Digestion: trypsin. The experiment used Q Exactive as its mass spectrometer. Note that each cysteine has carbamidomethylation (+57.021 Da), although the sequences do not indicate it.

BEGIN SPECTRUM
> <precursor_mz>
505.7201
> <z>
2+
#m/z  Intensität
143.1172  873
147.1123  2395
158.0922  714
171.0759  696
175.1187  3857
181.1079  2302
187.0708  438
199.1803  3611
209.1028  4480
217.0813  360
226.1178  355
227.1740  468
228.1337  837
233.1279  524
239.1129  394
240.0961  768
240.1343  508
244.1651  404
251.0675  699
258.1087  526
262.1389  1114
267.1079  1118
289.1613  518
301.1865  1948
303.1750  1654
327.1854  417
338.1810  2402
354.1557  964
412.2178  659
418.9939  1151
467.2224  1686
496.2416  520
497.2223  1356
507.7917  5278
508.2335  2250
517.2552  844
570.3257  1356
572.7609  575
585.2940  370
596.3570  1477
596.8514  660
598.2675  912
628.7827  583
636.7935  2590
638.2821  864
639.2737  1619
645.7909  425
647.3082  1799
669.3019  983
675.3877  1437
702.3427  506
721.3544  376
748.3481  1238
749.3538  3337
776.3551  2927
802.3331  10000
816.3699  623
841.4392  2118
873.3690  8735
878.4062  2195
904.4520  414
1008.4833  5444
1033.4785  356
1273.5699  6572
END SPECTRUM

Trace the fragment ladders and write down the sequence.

A neutral mass of 1009.426 Da follows from the precursor at m/z 505.7201 with charge 2+.

From the C-terminus, the y series, with water plus one proton (19.018) as its origin:
y1 175.1187: +156.1009 = R
y2 338.1810: +163.0623 = Y
y3 467.2224: +129.0414 = a gap consistent with E
y5 639.2737: +172.0513 = a gap that may be D + G (this step gives no order)
y6 802.3331: +163.0594 = Y
y7 873.3690: +71.0359 = A
Delta mass, final y ion to intact peptide (MH+): 137.06 = H

So far the sequence reads HAY[172.0513][129.0414]YR, with masses in place of the unread parts.

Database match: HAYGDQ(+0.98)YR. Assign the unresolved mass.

Gap 172.0513 -> GD (172.048)
Gap 129.0414 -> Q(+0.98) (129.043)
Calculated mass 1009.425 Da; observed 1009.426 Da.

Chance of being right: 99%
Fragment matches:
175.1187,y1
338.1810,y2
467.2224,y3
639.2737,y5
802.3331,y6
873.3690,y7
209.1028,b2
158.0922,y1-NH3
354.1557,b3-H2O
181.1079,a2